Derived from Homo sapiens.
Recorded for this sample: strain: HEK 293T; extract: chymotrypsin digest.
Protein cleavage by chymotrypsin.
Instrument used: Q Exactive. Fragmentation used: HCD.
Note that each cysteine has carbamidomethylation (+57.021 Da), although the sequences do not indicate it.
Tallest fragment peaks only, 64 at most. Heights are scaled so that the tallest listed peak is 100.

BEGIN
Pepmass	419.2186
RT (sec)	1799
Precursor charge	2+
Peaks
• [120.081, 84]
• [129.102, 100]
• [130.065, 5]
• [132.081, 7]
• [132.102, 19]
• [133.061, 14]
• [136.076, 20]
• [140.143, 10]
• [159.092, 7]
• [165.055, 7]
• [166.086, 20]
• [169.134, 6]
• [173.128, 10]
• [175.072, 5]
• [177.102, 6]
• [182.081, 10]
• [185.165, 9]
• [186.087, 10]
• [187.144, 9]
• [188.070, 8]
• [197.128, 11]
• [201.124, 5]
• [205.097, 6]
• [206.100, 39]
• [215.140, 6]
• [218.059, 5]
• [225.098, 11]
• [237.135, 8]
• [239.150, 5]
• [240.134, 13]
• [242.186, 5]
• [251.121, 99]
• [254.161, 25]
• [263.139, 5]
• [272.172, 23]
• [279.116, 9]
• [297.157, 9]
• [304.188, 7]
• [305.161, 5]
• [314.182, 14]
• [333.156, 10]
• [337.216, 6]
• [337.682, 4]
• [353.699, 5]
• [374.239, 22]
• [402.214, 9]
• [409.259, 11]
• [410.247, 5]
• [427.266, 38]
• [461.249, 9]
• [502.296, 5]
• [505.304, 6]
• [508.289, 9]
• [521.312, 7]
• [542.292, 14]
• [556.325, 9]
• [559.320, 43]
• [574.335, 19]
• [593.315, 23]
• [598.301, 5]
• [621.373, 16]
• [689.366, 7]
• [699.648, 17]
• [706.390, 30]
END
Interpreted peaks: 133.061 y1 +N, 374.239 y3 +KL, 502.296 y4 +Q, 559.320 y5 +G, 706.390 y6 +F, 353.699 y6++, 279.116 b2 +MF, 542.292 y5-NH3, 689.366 y6-NH3, 251.121 a2, 314.182 int. GQK, 333.156 int. FGQ, 427.266 int. GQKL, 461.249 int. FGQK, 120.081 F immonium
Candidate: MFGQKLN
Confidence: 99%
Elemental formula: C37H60N10O10S; Calculated monoisotopic mass: 836.4215 Da; Precursor error: +1.4 ppm; Explained intensity: 40%; Cleavages seen: 5 of 6; Measured neutral mass: 836.423 Da; Specificity: one end was not made by the enzyme